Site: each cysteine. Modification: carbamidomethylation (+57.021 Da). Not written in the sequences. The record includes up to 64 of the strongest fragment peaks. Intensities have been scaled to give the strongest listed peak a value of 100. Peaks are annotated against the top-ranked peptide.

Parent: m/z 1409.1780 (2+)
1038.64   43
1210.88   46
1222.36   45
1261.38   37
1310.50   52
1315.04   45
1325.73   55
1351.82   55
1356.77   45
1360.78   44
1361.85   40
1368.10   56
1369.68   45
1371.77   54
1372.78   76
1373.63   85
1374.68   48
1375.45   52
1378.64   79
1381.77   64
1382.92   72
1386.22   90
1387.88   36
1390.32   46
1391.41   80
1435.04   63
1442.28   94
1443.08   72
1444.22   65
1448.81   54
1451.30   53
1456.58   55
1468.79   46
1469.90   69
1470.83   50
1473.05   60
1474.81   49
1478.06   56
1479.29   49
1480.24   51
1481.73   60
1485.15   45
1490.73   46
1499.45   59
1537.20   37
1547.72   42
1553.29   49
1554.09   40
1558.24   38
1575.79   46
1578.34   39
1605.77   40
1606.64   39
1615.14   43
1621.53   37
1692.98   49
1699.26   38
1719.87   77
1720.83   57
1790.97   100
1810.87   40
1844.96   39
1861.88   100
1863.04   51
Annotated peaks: y9 at 1038.64; y13 at 1490.73; y14 at 1605.77; y15 at 1719.87; y16 at 1790.97; y17 at 1861.88; b16 at 1474.81; b17 at 1575.79; y14 isotope at 1606.64; y15 isotope at 1720.83; y17 isotope at 1863.04
Sequence: SDAVAAIAASVAANDM[Oxidation]TGFYTAVGTWLK
Probability: 90%
Chemical formula: C125H193N31O41S
Calculated monoisotopic mass: 2816.3691 Da
Error: -9.8 ppm
Share of listed intensity explained: 19%
Backbone bonds with an ion: 8 of 27
From protein: Uncharacterized protein (CHLRE_10g463370v5, A0A2K3DC16)
Neutral mass: 2816.341 Da

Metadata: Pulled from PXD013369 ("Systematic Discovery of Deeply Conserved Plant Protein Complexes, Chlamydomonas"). Taxon: Chlamydomonas reinhardtii. Protease used: trypsin. The fragment scans are low resolution (about ±0.5 m/z).